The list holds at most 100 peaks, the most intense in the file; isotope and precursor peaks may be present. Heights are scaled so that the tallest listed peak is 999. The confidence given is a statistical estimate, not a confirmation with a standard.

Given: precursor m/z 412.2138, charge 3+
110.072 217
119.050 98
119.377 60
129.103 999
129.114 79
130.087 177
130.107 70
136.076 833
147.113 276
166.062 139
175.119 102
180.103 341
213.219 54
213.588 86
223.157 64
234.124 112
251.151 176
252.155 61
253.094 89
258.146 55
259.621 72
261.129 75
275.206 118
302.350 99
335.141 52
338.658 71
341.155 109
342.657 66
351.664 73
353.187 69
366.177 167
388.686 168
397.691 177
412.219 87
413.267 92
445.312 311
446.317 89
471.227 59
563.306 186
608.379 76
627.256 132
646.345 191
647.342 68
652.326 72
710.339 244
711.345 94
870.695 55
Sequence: IHDM[+15.9949]NYGLKK
Match probability: 99%
Modified residues: oxidation on M4 | Elemental formula: C54H87N15O16S | Calculated mass: 1233.6176 Da | Precursor error: +1.6 ppm | Backbone bonds with an ion: 6 of 9 | Source protein: ATP-dependent RNA helicase MSS116, mitochondrial (MSS116, P15424) | Taxon: Saccharomyces cerevisiae | Stretches of unproven order: I1-H2, M4-N5, G7-L8
Fragment matches: H immonium = 110.072, y1-H2O = 129.103, y1-NH3 = 130.087, y1-H2O M+1 = 130.107, Y immonium = 136.076, y1 = 147.113, y4++ = 223.157, b2 = 251.151, b2 M+1 = 252.155, y2 = 275.206, b3 = 366.177, y4 = 445.312, y4 M+1 = 446.317, y5 = 608.379, b5 = 627.256

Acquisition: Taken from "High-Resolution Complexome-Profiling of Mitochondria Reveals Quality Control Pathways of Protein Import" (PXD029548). Organism(s): Saccharomyces cerevisiae. Conditions of this sample: material: isolated mitochondria; extract: digitonin-solubilised protein complexes, blue native gel slice; fraction: gel slice 113. The protein sample was treated with trypsin for digestion. Instrument | Orbitrap Exploris 480.